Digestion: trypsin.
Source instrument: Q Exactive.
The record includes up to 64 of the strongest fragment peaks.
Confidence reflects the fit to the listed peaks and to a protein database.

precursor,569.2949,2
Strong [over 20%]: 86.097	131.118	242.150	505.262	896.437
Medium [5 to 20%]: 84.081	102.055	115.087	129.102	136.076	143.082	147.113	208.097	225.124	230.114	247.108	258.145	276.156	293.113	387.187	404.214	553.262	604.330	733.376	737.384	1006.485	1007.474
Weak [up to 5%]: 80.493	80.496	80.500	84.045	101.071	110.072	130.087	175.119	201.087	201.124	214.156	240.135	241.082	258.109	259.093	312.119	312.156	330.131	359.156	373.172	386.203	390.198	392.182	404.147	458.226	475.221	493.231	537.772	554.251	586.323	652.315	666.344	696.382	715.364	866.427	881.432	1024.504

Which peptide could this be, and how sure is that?
1) IQYEVTQEK - secure, 99%

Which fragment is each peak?
147.113: y1, 276.156: y2, 404.214: y3, 505.262: y4, 604.330: y5, 733.376: y6, 896.437: y7, 1024.504: y8, 242.150: b2, 129.102: y1-H2O, 130.087: y1-NH3, 258.145: y2-H2O, 386.203: y3-H2O, 387.187: y3-NH3, 586.323: y5-H2O, 715.364: y6-H2O, 1006.485: y8-H2O, 1007.474: y8-NH3, 225.124: b2-NH3, 214.156: a2, 201.124: int(VT), 230.114: int(TQ), 258.109: int(QE), 293.113: int(YE), 359.156: int(TQE), 392.182: int(YEV), 458.226: int(EVTQ), 493.231: int(YEVT), 84.045: immonium E-H2O, 84.081: immonium K-NH3, 86.097: immonium L/I, 101.071: immonium Q, 102.055: immonium E, 136.076: immonium Y
Looks chimeric with: AAEEALYNEK/2 at m/z 569.28, with 143.082: b2, 390.198: y3, 553.262: y4, 666.344: y5, 737.384: y6, 866.427: y7